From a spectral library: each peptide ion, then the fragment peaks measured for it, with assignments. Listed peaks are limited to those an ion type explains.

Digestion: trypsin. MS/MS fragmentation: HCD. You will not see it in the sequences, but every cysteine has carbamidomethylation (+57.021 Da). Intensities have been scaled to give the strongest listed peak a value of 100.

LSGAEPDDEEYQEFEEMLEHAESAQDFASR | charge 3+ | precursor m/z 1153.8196
m_z 129.0657 int 5 ann int GA
m_z 173.1283 int 4 ann a2
m_z 175.1187 int 11 ann y1
m_z 201.0868 int 10 ann int AE
m_z 201.1237 int 8 ann b2
m_z 213.0869 int 5 ann int PD
m_z 216.0981 int 17 ann int SGA
m_z 240.1339 int 23 ann b3-H2O
m_z 258.1084 int 13 ann int QE
m_z 258.1443 int 16 ann b3
m_z 301.1867 int 17 ann a4
m_z 328.1138 int 12 ann int PDD
m_z 329.1815 int 21 ann b4
m_z 345.1406 int 35 ann int SGAE
m_z 430.2296 int 16 ann a5
m_z 440.2126 int 4 ann b5-H2O
m_z 457.1570 int 11 ann int EPDD
m_z 458.2257 int 19 ann b5
m_z 480.2565 int 37 ann y4
m_z 586.1973 int 13 ann int PDDEE
m_z 609.7755 int 4 ann y11 2+
m_z 723.3401 int 10 ann y6
m_z 794.3768 int 5 ann y7
m_z 881.4141 int 20 ann y8
m_z 998.9350 int 5 ann y17 2+
m_z 999.4440 int 9 ann y17 2+ iso1
m_z 1010.4554 int 25 ann y9
m_z 1063.4601 int 11 ann y18 2+
m_z 1081.4902 int 38 ann y10
m_z 1118.9789 int 5 ann y19-NH3 2+
m_z 1119.4763 int 10 ann y19-NH3 2+ iso1
m_z 1127.4847 int 4 ann y19 2+
m_z 1127.9816 int 9 ann y19 2+ iso1
m_z 1201.5170 int 4 ann y11-NH3
m_z 1209.0161 int 11 ann y20 2+
m_z 1218.5486 int 37 ann y11
m_z 1273.5338 int 15 ann y21 2+
m_z 1329.0552 int 4 ann y22-H2O 2+
m_z 1329.5690 int 11 ann y12-H2O
m_z 1347.5873 int 19 ann y12
m_z 1395.5645 int 10 ann y23 2+
m_z 1453.0830 int 11 ann y24 2+
m_z 1460.6656 int 13 ann y13
m_z 1493.1046 int 9 ann y25-NH3 2+
m_z 1501.6255 int 35 ann y25 2+
m_z 1502.1157 int 100 ann y25 2+ iso1
m_z 1591.7034 int 10 ann y14
Assignment confidence: 99%

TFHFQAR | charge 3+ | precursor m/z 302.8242
m_z 110.0718 int 72 ann immonium H
m_z 120.0813 int 86 ann immonium F
m_z 158.0925 int 13 ann y1-NH3
m_z 175.1194 int 79 ann y1
m_z 229.1301 int 10 ann y2-NH3
m_z 246.1568 int 16 ann y2
m_z 257.1399 int 32 ann int FH-CO
m_z 276.1348 int 6 ann int FQ
m_z 285.1351 int 52 ann int FH
m_z 329.6752 int 49 ann y5 2+
m_z 357.1886 int 16 ann y3-NH3
m_z 374.2159 int 23 ann y3
m_z 504.2571 int 15 ann y4-NH3
m_z 521.2840 int 100 ann y4
m_z 658.3429 int 6 ann y5
Assignment confidence: 99%